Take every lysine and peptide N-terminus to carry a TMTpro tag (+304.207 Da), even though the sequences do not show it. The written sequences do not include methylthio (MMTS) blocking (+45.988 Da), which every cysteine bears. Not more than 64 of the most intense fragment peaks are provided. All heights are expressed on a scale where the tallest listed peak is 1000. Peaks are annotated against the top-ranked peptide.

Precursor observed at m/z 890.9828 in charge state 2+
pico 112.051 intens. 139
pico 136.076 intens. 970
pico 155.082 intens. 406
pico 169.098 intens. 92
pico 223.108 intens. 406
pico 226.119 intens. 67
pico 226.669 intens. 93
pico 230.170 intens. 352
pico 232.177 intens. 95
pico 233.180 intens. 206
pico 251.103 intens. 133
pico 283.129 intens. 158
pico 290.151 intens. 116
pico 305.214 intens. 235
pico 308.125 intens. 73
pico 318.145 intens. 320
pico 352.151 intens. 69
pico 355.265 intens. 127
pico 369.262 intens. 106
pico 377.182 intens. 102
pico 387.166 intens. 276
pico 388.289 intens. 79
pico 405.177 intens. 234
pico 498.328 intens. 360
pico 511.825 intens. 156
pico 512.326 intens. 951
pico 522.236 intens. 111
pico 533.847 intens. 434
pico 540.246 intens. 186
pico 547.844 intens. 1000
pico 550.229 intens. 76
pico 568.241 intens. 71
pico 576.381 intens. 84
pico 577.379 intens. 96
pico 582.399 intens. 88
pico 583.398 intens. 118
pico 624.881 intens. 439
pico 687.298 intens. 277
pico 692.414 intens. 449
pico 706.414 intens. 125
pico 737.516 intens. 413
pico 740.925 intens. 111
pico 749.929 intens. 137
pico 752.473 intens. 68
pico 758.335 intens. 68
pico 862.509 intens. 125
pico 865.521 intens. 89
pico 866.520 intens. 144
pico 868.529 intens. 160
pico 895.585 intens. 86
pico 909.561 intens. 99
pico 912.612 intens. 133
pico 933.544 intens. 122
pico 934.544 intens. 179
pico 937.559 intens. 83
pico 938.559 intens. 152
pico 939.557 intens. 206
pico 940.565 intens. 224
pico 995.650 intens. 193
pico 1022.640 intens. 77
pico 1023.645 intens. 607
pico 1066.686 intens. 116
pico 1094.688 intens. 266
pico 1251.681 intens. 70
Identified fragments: b5++ = 547.844, imm. Y = 136.076, b4 = 1023.645, b7++ = 624.881, b1 = 737.516, int. PGY = 318.145, y6 = 687.298, b5 = 1094.688, cleaved tag = 305.214, int. PGYS = 405.177, a4 = 995.650, y2 = 283.129, b9++ = 749.929, b8++ = 706.414, a5 = 1066.686, b9-H2O++ = 740.925, b3 = 895.585, int. GYS = 308.125, int. PGYSY = 568.241, y3-H2O = 352.151, y7 = 758.335, int. APG = 226.119
Assignment: KTGQAPGYSYT
Probability: 0.99
Other possibilities: -
Formula: C68[13C]14H127N15[15N]4O24
Calculated monoisotopic mass: 1779.9652 Da
From protein: Cytochrome c (CYCS, P99999)
Protein positions: 40-50
Precursor neutral mass: 1779.951 Da
Order not fixed by the main ion series: T2-G3, P6-G7, Y10-T11

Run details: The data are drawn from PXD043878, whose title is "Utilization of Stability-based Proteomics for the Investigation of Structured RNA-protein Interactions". Sample origin: Homo sapiens. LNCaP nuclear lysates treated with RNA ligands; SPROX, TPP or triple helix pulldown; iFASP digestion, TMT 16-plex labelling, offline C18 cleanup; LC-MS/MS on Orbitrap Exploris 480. The sample: strain: LNCaP; material: nuclear lysate. Proteins were subjected to digestion with trypsin. Instrument and fragmentation method: Orbitrap Exploris 480, HCD.